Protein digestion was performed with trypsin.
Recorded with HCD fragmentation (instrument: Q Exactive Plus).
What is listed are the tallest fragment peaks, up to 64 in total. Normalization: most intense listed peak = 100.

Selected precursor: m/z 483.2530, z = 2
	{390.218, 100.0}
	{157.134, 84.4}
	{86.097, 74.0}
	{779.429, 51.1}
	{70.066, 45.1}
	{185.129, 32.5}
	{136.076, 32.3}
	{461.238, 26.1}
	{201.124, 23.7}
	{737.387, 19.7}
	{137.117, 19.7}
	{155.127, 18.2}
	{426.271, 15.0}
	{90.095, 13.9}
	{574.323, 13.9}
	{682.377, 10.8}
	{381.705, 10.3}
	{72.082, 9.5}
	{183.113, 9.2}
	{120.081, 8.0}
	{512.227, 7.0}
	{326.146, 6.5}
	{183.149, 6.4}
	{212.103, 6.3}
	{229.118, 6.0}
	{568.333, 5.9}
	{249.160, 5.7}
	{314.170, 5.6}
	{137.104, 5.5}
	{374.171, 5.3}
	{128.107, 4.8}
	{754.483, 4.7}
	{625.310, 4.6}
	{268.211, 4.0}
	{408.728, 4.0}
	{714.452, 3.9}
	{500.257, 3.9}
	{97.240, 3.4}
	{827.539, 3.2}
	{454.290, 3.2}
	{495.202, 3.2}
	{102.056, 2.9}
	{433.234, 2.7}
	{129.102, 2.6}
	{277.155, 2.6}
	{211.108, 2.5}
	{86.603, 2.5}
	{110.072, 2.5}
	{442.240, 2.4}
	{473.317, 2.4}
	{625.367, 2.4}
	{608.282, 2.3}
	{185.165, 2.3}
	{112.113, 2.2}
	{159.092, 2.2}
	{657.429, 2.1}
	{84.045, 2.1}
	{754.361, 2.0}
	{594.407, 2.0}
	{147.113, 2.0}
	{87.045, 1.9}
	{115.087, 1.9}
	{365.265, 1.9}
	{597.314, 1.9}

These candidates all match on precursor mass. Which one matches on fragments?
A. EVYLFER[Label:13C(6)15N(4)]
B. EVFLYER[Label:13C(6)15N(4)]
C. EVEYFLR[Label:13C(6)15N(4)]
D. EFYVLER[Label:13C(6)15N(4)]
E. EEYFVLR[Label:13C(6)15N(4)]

The answer is EVYLFER[Label:13C(6)15N(4)], option A.

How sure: confident
Peak annotations: {"imm(L/I)": 86.097, "y1": 185.129, "imm(Y)": 136.076, "y3": 461.238, "a2": 201.124, "y5": 737.387, "y4": 574.323, "imm(V)": 72.082, "imm(F)": 120.081, "b2": 229.118, "y2": 314.170, "b3-18": 374.171, "a1": 102.056, "b2-18": 211.108, "imm(E-18)": 84.045}